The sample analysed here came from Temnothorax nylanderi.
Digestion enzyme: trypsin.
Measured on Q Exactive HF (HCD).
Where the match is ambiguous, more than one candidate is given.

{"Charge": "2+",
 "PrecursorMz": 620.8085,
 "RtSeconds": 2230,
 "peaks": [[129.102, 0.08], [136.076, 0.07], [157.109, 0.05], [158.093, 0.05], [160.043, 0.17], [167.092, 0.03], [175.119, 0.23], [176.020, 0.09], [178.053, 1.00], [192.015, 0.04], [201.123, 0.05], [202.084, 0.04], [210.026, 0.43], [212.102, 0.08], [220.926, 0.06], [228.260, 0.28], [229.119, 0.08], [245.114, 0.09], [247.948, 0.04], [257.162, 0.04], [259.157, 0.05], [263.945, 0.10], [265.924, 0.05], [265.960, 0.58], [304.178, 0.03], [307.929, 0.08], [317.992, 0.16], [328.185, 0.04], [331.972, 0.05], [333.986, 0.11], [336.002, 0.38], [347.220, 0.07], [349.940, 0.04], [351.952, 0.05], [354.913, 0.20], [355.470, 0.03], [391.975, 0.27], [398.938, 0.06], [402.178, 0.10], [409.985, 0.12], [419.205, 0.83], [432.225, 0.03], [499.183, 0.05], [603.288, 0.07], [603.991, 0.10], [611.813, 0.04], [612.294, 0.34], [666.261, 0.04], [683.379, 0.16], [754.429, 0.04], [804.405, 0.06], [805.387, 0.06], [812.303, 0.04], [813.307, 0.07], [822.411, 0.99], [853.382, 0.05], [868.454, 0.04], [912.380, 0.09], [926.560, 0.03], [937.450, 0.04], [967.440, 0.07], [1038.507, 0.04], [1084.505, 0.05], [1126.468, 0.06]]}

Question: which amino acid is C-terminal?
The residue is arginine (R).

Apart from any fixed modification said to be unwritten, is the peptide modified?
None to report.

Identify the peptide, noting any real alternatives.
RFDPSYSNVR (confidence 0.99)

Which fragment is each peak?
y7 at 822.411, b3 at 419.205, prec-17^2 at 612.294, y1 at 175.119, b3-17 at 402.178, b5 at 603.288, imm Y at 136.076, y7-18 at 804.405, y7-17 at 805.387, y9 at 1084.505, b7 at 853.382, y1-18 at 157.109, y1-17 at 158.093, y2-17 at 257.162, b2 at 304.178

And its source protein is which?
Uncharacterized protein LOC112458537 (LOC112459221, A0A6J1QBD7, Temnothorax curvispinosus), residues 171 to 180 (not unique: other genes encoding it, 1).

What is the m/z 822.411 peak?
The identity of the m/z 822.411 peak is y7: the last 7 residues (PSYSNVR), charge 1+.

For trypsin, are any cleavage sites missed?
1 skipped, after R1.